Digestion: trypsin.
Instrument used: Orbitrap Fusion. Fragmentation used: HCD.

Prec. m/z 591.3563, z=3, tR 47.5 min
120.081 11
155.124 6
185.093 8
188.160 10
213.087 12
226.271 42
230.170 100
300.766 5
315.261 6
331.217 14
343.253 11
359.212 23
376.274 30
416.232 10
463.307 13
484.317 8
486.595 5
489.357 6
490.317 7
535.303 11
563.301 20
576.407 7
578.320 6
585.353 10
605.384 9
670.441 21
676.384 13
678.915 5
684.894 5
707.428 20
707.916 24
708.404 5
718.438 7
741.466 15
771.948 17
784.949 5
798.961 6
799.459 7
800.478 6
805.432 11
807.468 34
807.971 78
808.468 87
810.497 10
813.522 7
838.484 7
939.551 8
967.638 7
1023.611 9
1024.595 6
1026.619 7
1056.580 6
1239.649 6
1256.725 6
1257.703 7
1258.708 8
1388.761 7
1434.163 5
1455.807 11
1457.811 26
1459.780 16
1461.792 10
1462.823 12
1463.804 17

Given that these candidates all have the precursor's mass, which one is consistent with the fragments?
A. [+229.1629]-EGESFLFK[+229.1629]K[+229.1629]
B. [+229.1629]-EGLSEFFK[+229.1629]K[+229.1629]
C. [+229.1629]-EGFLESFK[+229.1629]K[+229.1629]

C = [+229.1629]-EGFLESFK[+229.1629]K[+229.1629].

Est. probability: 0.99
Peak identities: cleaved tag 230.17 | y1 376.27 | b1 359.21 | b3 563.30 | y8(2+) 707.43 | a1 331.22 | b4 676.38 | imm(F) 120.08 | b5 805.43 | a3 535.30 | b2 416.23 | parent-18(3+) 585.35 | y6(2+) 605.38 | y4(2+) 484.32 | y4 967.64 | y7(2+) 678.92